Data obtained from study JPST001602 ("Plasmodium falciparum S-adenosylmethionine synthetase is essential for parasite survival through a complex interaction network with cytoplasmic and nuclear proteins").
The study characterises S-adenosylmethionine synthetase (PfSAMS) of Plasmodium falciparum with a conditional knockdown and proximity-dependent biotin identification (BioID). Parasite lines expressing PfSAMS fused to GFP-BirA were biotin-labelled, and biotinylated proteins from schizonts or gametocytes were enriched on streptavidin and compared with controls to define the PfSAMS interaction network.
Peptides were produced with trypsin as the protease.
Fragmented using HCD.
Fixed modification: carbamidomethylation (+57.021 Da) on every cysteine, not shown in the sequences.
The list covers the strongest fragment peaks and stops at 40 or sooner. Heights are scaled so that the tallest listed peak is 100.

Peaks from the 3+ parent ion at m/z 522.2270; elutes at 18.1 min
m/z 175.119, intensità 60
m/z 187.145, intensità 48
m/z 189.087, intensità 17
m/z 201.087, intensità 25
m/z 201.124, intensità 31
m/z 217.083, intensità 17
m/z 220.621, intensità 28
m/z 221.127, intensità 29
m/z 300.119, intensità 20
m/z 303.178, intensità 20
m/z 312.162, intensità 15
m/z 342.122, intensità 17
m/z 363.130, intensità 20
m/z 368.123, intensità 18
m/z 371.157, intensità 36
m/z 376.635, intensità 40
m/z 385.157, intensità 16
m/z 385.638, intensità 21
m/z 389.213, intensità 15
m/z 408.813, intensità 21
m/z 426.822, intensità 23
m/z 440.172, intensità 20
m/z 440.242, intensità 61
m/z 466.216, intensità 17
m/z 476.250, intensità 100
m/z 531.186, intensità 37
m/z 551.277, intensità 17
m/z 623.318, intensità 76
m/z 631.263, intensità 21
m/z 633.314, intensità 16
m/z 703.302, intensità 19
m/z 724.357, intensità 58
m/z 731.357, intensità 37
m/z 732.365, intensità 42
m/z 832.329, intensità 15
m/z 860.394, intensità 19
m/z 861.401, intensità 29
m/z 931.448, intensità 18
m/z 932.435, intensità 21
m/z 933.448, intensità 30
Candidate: CPHCQSATFSVDR, probability 99%
Modifications: only the fixed ones; Elemental formula: C63H97N21O22S2; Precursor mass error: +2.1 ppm; Bonds covered: 7 of 12; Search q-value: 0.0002; Observed mass: 1563.659 Da
Fragment ions:
m/z 175.119, intensità 60 y1
m/z 187.145, intensità 48 unknown
m/z 189.087, intensità 17 unknown
m/z 201.087, intensità 25 unknown
m/z 201.124, intensità 31 unknown
m/z 217.083, intensità 17 unknown
m/z 220.621, intensità 28 unknown
m/z 221.127, intensità 29 unknown
m/z 300.119, intensità 20 unknown
m/z 303.178, intensità 20 unknown
m/z 312.162, intensità 15 y5^2
m/z 342.122, intensità 17 b5^2
m/z 363.130, intensità 20 unknown
m/z 368.123, intensità 18 unknown
m/z 371.157, intensità 36 unknown
m/z 376.635, intensità 40 b6-18^2
m/z 385.157, intensità 16 unknown
m/z 385.638, intensità 21 b6^2
m/z 389.213, intensità 15 y3
m/z 408.813, intensità 21 unknown
m/z 426.822, intensità 23 unknown
m/z 440.172, intensità 20 unknown
m/z 440.242, intensità 61 unknown
m/z 466.216, intensità 17 unknown
m/z 476.250, intensità 100 y4
m/z 531.186, intensità 37 unknown
m/z 551.277, intensità 17 unknown
m/z 623.318, intensità 76 y5
m/z 631.263, intensità 21 unknown
m/z 633.314, intensità 16 unknown
m/z 703.302, intensità 19 unknown
m/z 724.357, intensità 58 y6
m/z 731.357, intensità 37 unknown
m/z 732.365, intensità 42 unknown
m/z 832.329, intensità 15 unknown
m/z 860.394, intensità 19 unknown
m/z 861.401, intensità 29 unknown
m/z 931.448, intensità 18 unknown
m/z 932.435, intensità 21 unknown
m/z 933.448, intensità 30 unknown